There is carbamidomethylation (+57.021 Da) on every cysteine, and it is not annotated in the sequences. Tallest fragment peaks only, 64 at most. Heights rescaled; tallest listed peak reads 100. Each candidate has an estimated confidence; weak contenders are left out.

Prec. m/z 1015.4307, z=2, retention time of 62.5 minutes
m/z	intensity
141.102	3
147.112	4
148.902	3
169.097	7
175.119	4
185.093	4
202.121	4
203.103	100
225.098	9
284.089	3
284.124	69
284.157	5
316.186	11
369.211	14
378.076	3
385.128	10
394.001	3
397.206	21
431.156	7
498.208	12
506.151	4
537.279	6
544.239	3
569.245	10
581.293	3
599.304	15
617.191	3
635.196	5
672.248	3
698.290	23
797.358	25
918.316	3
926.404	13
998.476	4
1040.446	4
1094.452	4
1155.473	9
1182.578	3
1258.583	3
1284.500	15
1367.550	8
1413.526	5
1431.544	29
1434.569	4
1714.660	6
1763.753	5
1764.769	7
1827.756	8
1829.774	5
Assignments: y2 +PS = 203.103 | y3 +L = 316.186 | y6 +PAD = 599.304 | b2 +SH = 225.098 | b3 +C = 385.128 | b4 +I = 498.208 | b5 +A = 569.245 | b6 +E = 698.290 | b7 +V = 797.358 | b8 +E = 926.404 | b9 +N = 1040.446 | b10 +D = 1155.473 | b11 +E = 1284.500 | b12 +M[Oxidation] = 1431.544 | b15 +PAD = 1714.660 | b16 +L = 1827.756 | y2-H2O = 185.093 | y6-H2O = 581.293 | b12-CH4SO = 1367.550 | b12-H2O = 1413.526 | b16-CH4SO = 1763.753 | int(PA-CO) = 141.102 | int(PA) = 169.097 | int(PAD) = 284.124 | int(PADL) = 397.206 | int(M[Oxidation]PAD) = 431.156 | int(NDEM[Oxidation]) = 506.151 | b16-CH4SO+i = 1764.769
Sequences that fit: {"SHCIAEVENDEM[Oxidation]PADLPS": "confident"}
PTMs: oxidation on M12
Calculated mass: 2028.8405 Da
Share of listed intensity explained: 83%
Cleavages seen: 13 of 17
Protein match: Albumin (ALB, P02768)
Protein positions: 311-328
Protein's organism: Homo sapiens
Precursor neutral mass: 2028.847 Da
Stretches of unproven order: S1-H2, P13-D15, P17-S18

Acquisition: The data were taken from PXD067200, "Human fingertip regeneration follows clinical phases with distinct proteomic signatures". Sample organism: Homo sapiens. Recorded for this sample: material: wound fluid; clinical group: fingertip amputation wound; treatment: silicone finger cap. Proteolytic enzyme: trypsin. Recorded on Q Exactive HF.